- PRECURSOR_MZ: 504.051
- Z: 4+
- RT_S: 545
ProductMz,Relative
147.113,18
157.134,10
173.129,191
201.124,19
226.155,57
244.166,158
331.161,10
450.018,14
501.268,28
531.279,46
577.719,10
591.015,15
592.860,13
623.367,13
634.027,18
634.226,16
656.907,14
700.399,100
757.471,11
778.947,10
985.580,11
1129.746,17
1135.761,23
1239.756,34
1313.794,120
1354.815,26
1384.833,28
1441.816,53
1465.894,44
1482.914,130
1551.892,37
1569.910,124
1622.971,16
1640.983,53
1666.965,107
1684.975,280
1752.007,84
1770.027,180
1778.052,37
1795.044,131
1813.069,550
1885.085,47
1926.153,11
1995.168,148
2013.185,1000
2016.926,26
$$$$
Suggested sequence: SLKSDKKRKLEAKQEPK (high, 99%)
Modifications: none; Theoretical neutral mass: 2012.1742 Da; Backbone bonds with an ion: 11 of 16; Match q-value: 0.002; Source protein: RNA cytidine acetyltransferase (NAT10, Q9H0A0); Protein positions: 987-1003; Taxon: Homo sapiens; Observed mass: 2012.175 Da; Residues whose order the peaks leave open: S4-D5, K7-E11
Peak annotations:
* 147.113 = y1
* 173.129 = a2
* 201.124 = b2
* 226.155 = y2-H2O
* 244.166 = y2
* 331.161 = int KSD
* 501.268 = y4
* 531.279 = b5
* 700.399 = y6
* 1313.794 = b11
* 1354.815 = y11
* 1384.833 = b12
* 1465.894 = y12-NH3
* 1482.914 = y12
* 1622.971 = b14-H2O
* 1640.983 = b14
* 1666.965 = y14-H2O
* 1684.975 = y14
* 1752.007 = b15-H2O
* 1770.027 = b15
* 1795.044 = y15-H2O
* 1813.069 = y15
* 1926.153 = y16
* 2013.185 = p

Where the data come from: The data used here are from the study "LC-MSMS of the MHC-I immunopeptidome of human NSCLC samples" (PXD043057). Sample species: Homo sapiens. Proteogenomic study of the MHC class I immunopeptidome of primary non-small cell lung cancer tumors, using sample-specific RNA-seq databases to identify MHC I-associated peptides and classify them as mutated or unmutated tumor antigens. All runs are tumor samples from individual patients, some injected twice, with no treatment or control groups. Recorded for this sample: material: lung tumor tissue; clinical group: non-small cell lung carcinoma; extract: MHC class I immunoprecipitation (W6/32), eluted peptides. Enzyme: none (no digestion step). The spectra were recorded on orbitrap.